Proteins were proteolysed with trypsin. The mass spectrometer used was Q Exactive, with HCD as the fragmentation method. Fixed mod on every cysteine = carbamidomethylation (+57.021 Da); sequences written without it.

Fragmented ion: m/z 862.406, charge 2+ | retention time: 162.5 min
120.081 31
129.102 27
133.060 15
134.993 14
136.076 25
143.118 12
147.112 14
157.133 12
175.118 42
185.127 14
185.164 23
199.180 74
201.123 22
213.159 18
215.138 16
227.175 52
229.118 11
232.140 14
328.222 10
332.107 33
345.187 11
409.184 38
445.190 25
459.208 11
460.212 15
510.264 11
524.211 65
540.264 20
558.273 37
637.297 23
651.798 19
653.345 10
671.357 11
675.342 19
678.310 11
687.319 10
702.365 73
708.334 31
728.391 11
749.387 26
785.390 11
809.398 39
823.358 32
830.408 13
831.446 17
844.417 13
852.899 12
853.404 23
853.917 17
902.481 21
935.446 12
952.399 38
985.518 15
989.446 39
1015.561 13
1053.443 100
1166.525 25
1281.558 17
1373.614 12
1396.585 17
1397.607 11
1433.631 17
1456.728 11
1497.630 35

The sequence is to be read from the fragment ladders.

Precursor neutral mass is 1722.797 Da (m/z 862.406, charge state 2+).

The y ladder begins at 19.018 (water plus a proton) and is read from the C-terminus:
y1 175.118: +156.100 = R
y3 409.184: +234.066 = a gap that may be M(+15.99) + S (this step gives no order)
y4 524.211: +115.027 = a mass that would fit D
y5 637.297: +113.086 = L/I
y6 708.334: +71.037 = A
y7 823.358: +115.024 = D
y8 952.399: +129.041 = E
y9 1053.443: +101.044 = T
y10 1166.525: +113.082 = L/I
y11 1281.558: +115.033 = D
y12 1396.585: +115.027 = D
y13 1497.630: +101.045 = T
Spacing between the final y ion and MH+: 226.17 = a mass that would fit L/I + L/I

b-ion series, N-terminus onward, starting at 1.007 (a proton):
b2 227.175: +226.168 = a mass that would fit L/I + L/I
b3 328.222: +101.047 = T
b5 558.273: +230.051 = a mass that would fit D + D
b6 671.357: +113.084 = L/I

Sequence with mass gaps: {226.168}TDDLTEDAL{115.027}{234.066}R. Any L could be I.

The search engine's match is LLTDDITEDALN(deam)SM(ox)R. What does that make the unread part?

226.168 Da is LL, whose residues add up to 226.168.
115.027 Da is N(deam), whose residues add up to 115.027.
234.066 Da is SM(ox), whose residues add up to 234.067.
Peptide mass: 1722.798 Da (calculated).

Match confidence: high
Peak labels:
1053.443 y9
199.180 a2
524.211 y4
227.175 b2
175.118 y1
989.446 y9-64
952.399 y8
409.184 y3
558.273 b5
1497.630 y13
332.107 int TDD
823.358 y7
708.334 y6
445.190 int LTDD
1166.525 y10
637.297 y5
853.404 p-18(2+)
201.123 int DI-28
540.264 b5-18
1281.558 y11
1433.631 y13-64
1396.585 y12
215.138 int LT
460.212 y4-64
185.127 int AL
830.408 p-64(2+)
157.133 int AL-28
229.118 int DI
671.357 b6
345.187 y3-64
459.208 int DITE
328.222 b3
653.345 b6-18